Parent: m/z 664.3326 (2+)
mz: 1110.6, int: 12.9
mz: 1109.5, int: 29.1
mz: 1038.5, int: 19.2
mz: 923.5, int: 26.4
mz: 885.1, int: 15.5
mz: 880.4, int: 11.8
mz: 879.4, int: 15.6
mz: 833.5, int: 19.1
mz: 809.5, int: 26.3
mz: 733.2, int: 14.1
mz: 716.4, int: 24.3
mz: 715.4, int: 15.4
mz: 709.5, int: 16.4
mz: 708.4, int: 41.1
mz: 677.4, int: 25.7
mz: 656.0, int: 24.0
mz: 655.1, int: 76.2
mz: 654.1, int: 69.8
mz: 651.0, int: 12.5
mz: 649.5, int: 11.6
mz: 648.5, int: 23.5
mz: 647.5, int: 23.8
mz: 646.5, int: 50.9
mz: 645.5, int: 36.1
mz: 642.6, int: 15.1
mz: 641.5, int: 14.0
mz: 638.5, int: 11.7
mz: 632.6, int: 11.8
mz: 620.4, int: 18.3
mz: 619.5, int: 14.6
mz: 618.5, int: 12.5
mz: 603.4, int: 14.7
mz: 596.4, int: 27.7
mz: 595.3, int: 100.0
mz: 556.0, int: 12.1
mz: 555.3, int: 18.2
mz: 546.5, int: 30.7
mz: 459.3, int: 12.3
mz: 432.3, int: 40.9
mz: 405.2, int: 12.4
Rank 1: FAADNTIYGSIR
Assignment confidence: probable, 85%
Alternative assignments: FAGENTIYGSIR - outside chance, 10%
Modifications: none; Molecular formula: C59H90N16O19; Precursor error: -4.6 ppm; Backbone bonds with an ion: 7 of 11; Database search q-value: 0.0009
Fragment assignments for the first candidate:
mz,ion
432.3,y4
595.3,y5
708.4,y6
809.5,y7
923.5,y8
1038.5,y9
1109.5,y10
555.3,y10++
405.2,b4
620.4,b6
546.5,y10-H2O++
715.4,b7-H2O
716.4,b7-NH3
879.4,b8-NH3
655.1,parent-H2O++
596.4,y5 M+1
709.5,y6 M+1
1110.6,y10 M+1

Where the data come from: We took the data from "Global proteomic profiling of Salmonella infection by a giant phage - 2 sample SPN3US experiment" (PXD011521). Proteolysis was carried out with trypsin. Spectra from LTQ Orbitrap Velos. Fragment tolerance: 0.5 m/z.